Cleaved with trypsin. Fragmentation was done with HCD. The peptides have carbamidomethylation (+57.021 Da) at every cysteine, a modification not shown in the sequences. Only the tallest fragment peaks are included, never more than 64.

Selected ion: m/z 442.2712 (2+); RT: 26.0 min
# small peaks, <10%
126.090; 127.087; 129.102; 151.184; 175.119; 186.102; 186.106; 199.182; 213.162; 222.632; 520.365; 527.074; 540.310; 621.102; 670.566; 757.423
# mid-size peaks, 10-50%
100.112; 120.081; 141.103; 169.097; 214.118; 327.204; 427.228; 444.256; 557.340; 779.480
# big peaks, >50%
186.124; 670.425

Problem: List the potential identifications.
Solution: NVILPTAR
Reliability: good
Also possible: none close

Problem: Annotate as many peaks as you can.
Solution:
y1 175.119
a2 186.124
internal VI 213.162
b2 214.118
y4^2 222.632
b3 327.204
y4-NH3 427.228
y4 444.256
y5-NH3 540.310
y5 557.340
y6 670.425

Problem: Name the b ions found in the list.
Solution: b2 and b3.